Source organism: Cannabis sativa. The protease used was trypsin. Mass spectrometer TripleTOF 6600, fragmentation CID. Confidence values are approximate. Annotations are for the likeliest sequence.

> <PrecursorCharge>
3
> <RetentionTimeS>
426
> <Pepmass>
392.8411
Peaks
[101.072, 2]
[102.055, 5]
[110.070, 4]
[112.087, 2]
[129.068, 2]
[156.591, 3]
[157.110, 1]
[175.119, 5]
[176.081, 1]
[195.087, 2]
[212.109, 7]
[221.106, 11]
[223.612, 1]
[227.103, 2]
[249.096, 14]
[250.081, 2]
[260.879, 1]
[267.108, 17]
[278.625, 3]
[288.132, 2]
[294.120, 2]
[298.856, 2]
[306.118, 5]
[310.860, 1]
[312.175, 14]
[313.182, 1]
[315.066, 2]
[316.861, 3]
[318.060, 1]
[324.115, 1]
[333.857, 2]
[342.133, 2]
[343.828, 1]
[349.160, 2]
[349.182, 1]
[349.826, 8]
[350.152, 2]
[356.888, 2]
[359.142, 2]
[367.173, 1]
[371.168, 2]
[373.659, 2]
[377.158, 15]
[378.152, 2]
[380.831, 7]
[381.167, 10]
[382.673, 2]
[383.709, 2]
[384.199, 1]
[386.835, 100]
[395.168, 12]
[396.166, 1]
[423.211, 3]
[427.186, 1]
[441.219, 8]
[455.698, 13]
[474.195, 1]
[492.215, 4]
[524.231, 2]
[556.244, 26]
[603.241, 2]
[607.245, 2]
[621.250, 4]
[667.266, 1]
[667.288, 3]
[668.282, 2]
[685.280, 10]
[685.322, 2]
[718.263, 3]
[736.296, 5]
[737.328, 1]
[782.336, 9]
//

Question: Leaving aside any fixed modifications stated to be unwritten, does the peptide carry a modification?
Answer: No modification to report.

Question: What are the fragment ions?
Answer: y1 175.12 | y2 312.18 | y2(2+) 156.59 | y3 441.22 | y4 556.24 | y4(2+) 278.63 | y5 685.28 | y6 782.34 | y7(2+) 427.19 | y8(2+) 455.70 | y9(2+) 524.23 | b2 267.11 | b4 395.17 | b5 492.22 | b6 621.25 | b7 736.30 | y3-18 423.21 | y3-18(2+) 212.11 | y5-18 667.29 | y6-18(2+) 382.67 | b2-18 249.10 | b3-18 306.12 | b4-18 377.16 | b6-18 603.24 | b7-18 718.26 | a1 102.06 | precursor-18(3+) 386.84 | internal HG 195.09 | internal PE 227.10 | H immonium 110.07 | R-17 immonium 112.09

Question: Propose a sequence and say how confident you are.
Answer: EHGAPEDEHR 0.99

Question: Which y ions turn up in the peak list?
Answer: y1, y2, y3, y4, y5, y6, y7, y8 and y9.